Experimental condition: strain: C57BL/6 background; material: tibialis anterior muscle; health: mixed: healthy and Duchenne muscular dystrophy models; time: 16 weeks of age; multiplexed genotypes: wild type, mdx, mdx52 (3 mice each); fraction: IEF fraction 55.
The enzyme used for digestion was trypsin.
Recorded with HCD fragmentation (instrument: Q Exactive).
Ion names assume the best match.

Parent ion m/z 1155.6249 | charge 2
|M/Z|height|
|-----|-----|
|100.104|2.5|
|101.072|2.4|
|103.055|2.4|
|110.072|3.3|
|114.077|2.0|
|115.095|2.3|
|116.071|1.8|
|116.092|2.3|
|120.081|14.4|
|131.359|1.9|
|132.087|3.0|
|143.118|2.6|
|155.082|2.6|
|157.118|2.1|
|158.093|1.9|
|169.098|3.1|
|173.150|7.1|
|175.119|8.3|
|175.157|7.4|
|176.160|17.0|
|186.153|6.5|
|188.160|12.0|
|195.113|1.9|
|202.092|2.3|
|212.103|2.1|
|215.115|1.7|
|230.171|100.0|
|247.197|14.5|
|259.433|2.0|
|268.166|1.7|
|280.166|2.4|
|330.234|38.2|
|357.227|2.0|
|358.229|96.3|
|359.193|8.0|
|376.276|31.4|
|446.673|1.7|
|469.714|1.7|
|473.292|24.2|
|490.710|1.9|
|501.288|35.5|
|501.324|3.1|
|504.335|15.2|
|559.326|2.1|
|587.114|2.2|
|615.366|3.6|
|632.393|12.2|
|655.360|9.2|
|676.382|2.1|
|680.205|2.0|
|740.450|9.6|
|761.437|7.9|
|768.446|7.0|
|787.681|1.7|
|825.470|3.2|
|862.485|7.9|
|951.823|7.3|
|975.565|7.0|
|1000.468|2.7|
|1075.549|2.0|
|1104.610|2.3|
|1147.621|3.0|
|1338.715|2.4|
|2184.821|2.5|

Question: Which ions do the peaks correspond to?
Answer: 376.28: y(1) +K[+229.1629], 504.34: y(2) +Q, 632.39: y(3) +Q, 761.44: y(4) +E, 862.49: y(5) +T, 975.57: y(6) +L, 1104.61: y(7) +E, 1338.72: y(9) +SF, 358.23: b(1) +[+229.1629]-Q, 501.29: b(2) +E[+14.0157], 655.36: b(4) +PG, 768.45: b(5) +L, 825.47: b(6) +G, 615.37: y(3)-NH3, 330.23: a(1), 473.29: a(2), 740.45: a(5), 155.08: internal PG, 268.17: internal PGL, 101.07: imm. Q, 120.08: imm. F, 230.17: cleaved tag

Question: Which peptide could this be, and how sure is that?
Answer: [+229.1629]-QE[+14.0157]PGLGFSFELTEQQK[+229.1629], probability 90%

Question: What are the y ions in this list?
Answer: y1, y2, y3, y4, y5, y6, y7 and y9.

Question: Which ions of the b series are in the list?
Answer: b1, b2, b4, b5 and b6.

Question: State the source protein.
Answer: Medium-chain specific acyl-CoA dehydrogenase, mitochondrial (Acadm, P45952), residues 31 to 46.